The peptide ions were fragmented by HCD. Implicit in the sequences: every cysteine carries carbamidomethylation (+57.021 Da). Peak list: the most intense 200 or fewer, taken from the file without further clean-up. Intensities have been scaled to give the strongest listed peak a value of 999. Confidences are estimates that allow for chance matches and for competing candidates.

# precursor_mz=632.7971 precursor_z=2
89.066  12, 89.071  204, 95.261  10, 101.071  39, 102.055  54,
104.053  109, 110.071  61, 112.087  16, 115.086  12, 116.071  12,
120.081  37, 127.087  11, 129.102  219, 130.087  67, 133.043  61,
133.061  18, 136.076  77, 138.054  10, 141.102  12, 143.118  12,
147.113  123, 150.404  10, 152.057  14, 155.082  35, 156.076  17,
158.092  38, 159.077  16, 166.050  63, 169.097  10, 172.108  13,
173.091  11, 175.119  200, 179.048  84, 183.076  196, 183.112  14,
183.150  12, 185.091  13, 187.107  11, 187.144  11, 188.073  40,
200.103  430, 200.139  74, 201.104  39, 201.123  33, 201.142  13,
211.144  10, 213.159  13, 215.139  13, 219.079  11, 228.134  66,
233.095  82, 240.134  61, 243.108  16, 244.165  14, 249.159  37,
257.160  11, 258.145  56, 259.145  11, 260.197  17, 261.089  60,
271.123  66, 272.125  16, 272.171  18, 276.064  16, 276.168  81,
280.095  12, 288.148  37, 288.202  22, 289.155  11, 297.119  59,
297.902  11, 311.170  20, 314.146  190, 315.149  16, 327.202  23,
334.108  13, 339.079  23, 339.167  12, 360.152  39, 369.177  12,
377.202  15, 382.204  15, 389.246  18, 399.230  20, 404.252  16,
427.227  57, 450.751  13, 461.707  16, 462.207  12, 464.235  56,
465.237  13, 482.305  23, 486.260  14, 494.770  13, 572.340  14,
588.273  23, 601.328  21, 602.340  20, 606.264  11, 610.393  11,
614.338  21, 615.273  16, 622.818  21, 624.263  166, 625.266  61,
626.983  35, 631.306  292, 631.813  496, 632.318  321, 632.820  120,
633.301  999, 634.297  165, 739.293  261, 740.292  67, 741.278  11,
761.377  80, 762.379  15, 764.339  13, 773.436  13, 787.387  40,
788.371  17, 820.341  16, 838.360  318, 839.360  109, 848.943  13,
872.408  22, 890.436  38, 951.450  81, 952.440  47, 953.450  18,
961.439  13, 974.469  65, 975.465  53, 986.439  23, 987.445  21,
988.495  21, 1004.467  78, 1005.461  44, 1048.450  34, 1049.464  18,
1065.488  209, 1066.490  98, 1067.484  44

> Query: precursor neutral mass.
A neutral mass of 1263.580 Da follows from (m/z − 1.00728) × 2.

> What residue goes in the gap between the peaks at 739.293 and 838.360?
The difference is 99.067, which corresponds to valine (V), residue mass 99.068.

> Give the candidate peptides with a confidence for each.
- AQNLVDCSTEK (almost certain, 99%)

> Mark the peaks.
101.071: Q immonium
102.055: E immonium
129.102: y1-H2O
130.087: y1-NH3
133.043: C(cam) immonium
147.113: y1
172.108: a2
183.076: b2-NH3
200.103: b2
200.139: int NL-CO
201.104: b2 13C
201.142: int NL-CO 13C
213.159: int LV
228.134: int NL
243.108: int QN
258.145: y2-H2O
276.064: int DC
297.119: b3-NH3
314.146: b3
315.149: b3 13C
327.202: int NLV
377.202: y3
427.227: b4
464.235: y4
465.237: y4 13C
588.273: y10-H2O++
624.263: y5
625.266: y5 13C
739.293: y6
740.292: y6 13C
838.360: y7
839.360: y7 13C
951.450: y8
1065.488: y9
1066.490: y9 13C
1067.484: y9 13C2

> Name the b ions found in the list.
b2, b3 and b4.

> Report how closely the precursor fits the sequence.
Calc. m/z 632.7955, error +2.5 ppm.

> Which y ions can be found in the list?
y1, y3, y4, y5, y6, y7, y8 and y9.